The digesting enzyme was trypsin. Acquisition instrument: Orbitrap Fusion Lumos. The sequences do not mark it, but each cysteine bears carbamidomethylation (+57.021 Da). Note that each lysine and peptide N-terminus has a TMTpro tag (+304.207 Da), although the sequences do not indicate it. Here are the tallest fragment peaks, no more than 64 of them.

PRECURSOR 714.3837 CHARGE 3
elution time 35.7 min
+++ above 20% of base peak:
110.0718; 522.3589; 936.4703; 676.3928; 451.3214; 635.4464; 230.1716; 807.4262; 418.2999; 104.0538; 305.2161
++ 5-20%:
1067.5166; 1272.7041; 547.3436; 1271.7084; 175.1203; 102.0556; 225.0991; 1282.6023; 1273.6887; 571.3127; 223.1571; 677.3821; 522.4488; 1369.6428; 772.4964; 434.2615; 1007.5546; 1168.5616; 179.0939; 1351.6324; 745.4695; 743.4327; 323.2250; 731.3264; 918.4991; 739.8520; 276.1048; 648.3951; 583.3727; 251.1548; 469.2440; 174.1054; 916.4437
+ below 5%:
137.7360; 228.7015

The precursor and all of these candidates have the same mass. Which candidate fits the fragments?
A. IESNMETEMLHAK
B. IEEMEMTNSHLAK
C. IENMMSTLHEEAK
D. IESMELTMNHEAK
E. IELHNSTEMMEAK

B
Totals of matched b and y ions: 6 for A, 13 for B, 4 for C, 5 for D and 4 for E.

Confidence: 99%
Fragment annotation:
102.06: imm. E
104.05: imm. M
110.07: imm. H
225.10: internal-SH
305.22: tag ion
418.30: b1
451.32: y1
522.36: y2
547.34: b2
635.45: y3
648.40: a3
676.39: b3
772.50: y4
807.43: b4
936.47: b5
1067.52: b6
1168.56: b7
1282.60: b8
1351.63: b9-H2O
1369.64: b9